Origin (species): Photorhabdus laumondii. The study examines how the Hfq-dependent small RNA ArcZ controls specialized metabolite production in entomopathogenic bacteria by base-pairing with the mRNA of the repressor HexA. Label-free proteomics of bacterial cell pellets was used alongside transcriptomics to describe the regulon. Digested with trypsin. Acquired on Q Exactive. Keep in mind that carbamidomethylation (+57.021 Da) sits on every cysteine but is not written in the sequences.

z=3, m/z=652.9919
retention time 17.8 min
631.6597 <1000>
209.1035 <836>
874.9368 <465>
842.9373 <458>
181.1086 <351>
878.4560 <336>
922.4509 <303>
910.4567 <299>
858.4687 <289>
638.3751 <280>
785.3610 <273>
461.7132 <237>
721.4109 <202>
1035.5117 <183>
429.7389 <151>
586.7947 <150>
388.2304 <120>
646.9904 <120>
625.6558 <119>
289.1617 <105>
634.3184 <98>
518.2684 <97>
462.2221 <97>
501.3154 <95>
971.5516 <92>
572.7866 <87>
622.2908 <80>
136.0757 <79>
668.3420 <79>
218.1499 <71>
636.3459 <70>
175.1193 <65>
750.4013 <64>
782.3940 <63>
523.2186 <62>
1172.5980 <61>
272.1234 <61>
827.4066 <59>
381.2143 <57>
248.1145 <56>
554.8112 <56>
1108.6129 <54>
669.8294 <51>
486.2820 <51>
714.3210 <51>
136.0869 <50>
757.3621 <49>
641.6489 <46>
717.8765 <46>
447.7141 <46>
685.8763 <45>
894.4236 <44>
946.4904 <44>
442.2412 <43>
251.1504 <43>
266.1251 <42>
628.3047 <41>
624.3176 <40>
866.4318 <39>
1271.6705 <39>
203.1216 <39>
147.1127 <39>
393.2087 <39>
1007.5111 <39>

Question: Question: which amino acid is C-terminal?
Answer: Arginine (R).

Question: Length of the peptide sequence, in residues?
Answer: 17 residues in total.

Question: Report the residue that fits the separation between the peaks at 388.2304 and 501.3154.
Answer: The separation is 113.0850, consistent with leucine or isoleucine (L/I) at residue mass 113.0841.

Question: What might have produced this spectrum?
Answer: HAGQEVYHIHM(+15.99)HLVGGR [secure, 99%]

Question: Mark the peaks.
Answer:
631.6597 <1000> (prec-CH4SO+++)
209.1035 <836> (b2+)
874.9368 <465> (y15++)
842.9373 <458> (y15-CH4SO++)
181.1086 <351> (a2+)
878.4560 <336> (y16-CH4SO++)
922.4509 <303> (?)
910.4567 <299> (y16++)
858.4687 <289> (y8-CH4SO+)
638.3751 <280> (y6+)
785.3610 <273> (b7+)
461.7132 <237> (b8++)
721.4109 <202> (y7-CH4SO+)
1035.5117 <183> (b9+)
429.7389 <151> (?)
586.7947 <150> (?)
388.2304 <120> (y4+)
646.9904 <120> (prec-H2O+++)
625.6558 <119> (?)
289.1617 <105> (y3+)
634.3184 <98> (?)
518.2684 <97> (?)
462.2221 <97> (b8++ 13C)
501.3154 <95> (y5+)
971.5516 <92> (y9-CH4SO+)
572.7866 <87> (?)
622.2908 <80> (b6+)
136.0757 <79> (immonium Y)
668.3420 <79> (y11++)
218.1499 <71> (?)
636.3459 <70> (y11-CH4SO++)
175.1193 <65> (y1+)
750.4013 <64> (y13-CH4SO++)
782.3940 <63> (y13++)
523.2186 <62> (?)
1172.5980 <61> (?)
272.1234 <61> (?)
827.4066 <59> (?)
381.2143 <57> (?)
248.1145 <56> (b3-H2O+)
554.8112 <56> (?)
1108.6129 <54> (y10-CH4SO+)
669.8294 <51> (?)
486.2820 <51> (?)
714.3210 <51> (?)
136.0869 <50> (?)
757.3621 <49> (a7+)
641.6489 <46> (?)
717.8765 <46> (y12++)
447.7141 <46> (?)
685.8763 <45> (y12-CH4SO++)
894.4236 <44> (?)
946.4904 <44> (?)
442.2412 <43> (?)
251.1504 <43> (int. HI)
266.1251 <42> (b3+)
628.3047 <41> (?)
624.3176 <40> (?)
866.4318 <39> (y15-NH3++)
1271.6705 <39> (y11-CH4SO+)
203.1216 <39> (?)
147.1127 <39> (?)
393.2087 <39> (y7++)
1007.5111 <39> (a9+)

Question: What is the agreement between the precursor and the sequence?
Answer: Calculated m/z: 652.9918; error: +0.1 ppm.

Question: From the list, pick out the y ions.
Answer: y1, y3, y4, y5, y6, y7, y11, y12, y13, y15 and y16.